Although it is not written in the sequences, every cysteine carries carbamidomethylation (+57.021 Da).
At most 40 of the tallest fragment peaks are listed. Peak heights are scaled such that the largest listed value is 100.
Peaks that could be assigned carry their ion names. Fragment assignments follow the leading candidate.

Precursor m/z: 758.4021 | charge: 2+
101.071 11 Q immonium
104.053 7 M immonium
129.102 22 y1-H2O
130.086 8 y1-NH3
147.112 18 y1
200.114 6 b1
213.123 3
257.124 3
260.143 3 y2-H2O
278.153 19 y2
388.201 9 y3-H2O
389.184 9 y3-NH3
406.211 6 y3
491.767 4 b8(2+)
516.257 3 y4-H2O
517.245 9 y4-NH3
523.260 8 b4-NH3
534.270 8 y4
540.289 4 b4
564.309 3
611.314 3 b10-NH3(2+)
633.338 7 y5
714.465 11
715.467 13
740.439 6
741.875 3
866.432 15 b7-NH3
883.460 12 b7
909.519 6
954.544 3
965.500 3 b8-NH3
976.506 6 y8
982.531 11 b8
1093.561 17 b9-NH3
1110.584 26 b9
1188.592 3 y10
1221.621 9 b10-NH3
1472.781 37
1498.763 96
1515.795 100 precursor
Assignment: [Carbamyl]-RKPDTIEVQQMK
Est. probability: 80%
Other possibilities: RK[Carbamyl]PDTIEVQQMK, probability 10%
Measured neutral mass: 1514.790 Da

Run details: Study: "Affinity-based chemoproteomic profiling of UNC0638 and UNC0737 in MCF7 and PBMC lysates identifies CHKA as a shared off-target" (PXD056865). The analysed material came from Homo sapiens. Conditions of this sample: strain: peripheral blood mononuclear cells; material: whole cell lysate; extract: affinity pull-down on immobilised UNC0965 (biotinylated UNC0638). Cleaved with trypsin. MS/MS acquired on Q Exactive. Peaks come from MaxQuant's processed lists, in which most multiply charged fragments are given as 1+.